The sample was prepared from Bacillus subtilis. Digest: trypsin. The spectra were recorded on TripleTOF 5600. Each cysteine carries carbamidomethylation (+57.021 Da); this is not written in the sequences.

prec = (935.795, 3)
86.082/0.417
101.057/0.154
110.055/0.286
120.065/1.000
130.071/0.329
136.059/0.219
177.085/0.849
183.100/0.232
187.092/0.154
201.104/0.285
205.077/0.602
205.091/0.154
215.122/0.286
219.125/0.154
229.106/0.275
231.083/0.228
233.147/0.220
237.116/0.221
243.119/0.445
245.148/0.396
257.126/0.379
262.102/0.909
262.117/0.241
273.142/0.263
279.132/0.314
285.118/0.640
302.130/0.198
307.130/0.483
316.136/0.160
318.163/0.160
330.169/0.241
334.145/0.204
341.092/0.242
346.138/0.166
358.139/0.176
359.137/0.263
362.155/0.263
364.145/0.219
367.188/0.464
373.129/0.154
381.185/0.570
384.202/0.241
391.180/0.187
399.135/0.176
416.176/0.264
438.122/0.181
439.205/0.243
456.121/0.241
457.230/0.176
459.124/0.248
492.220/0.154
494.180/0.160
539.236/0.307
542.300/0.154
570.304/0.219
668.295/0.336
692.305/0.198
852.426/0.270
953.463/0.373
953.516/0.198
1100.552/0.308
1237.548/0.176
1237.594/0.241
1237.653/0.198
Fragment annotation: 539.24: y5, 668.30: y6 +E, 852.43: y8 +AI, 953.46: y9 +T, 1100.55: y10 +F, 1237.59: y11 +H, 262.12: b3 +GFG, 391.18: b4-H2O
First choice: GFGFIEVEGGDDVFVHFTAIEGDGYK
Match probability: 60%